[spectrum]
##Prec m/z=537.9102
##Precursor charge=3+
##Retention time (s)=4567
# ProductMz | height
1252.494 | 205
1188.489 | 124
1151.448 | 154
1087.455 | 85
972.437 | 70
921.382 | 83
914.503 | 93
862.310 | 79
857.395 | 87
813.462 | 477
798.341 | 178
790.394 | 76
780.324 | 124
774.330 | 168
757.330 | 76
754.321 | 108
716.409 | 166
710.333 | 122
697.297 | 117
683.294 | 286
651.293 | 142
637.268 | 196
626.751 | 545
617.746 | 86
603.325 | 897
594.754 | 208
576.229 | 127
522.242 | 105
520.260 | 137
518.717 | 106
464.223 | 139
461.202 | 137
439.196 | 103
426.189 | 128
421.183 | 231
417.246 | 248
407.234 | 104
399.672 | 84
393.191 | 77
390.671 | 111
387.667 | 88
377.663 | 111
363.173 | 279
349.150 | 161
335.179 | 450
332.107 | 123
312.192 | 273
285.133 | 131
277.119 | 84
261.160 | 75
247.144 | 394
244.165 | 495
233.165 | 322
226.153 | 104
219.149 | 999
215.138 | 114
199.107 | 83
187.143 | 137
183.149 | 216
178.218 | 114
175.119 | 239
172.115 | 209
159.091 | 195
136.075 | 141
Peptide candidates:
1. VFITDDFHDMM[Oxidation]PK [favoured, 70%]
2. VFITDDFHDM[Oxidation]MPK [outside chance, 30%]
These differ only in where the modification sits.
Source protein: Endoplasmin (HSP90B1, P14625)
Location: 416-428
Neutral mass: 1610.709 Da
Ions assigned (top candidate): 244.165: y2, 522.242: y4, 637.268: y5, 774.330: y6, 387.667: y6++, 461.202: y7++, 518.717: y8++, 1151.448: y9, 576.229: y9++, 1252.494: y10, 626.751: y10++, 683.294: y11++, 247.144: b2, 226.153: y2-H2O, 710.333: y6-CH4SO, 857.395: y7-CH4SO, 1087.455: y9-CH4SO, 594.754: y10-CH4SO++, 617.746: y10-H2O++, 651.293: y11-CH4SO++, 219.149: a2, 332.107: int. TDD

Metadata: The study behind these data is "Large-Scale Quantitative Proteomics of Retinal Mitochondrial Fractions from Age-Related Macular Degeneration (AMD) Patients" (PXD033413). Taxon: Homo sapiens. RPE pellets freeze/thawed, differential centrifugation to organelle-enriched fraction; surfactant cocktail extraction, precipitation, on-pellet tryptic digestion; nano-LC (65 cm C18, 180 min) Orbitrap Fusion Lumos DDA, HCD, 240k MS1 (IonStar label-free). Experimental condition: material: retinal pigment epithelium, organelle-enriched fraction; clinical group: early AMD (Minnesota Grading System stage 2). Proteolysis was carried out with trypsin. Instrument: Orbitrap Fusion Lumos.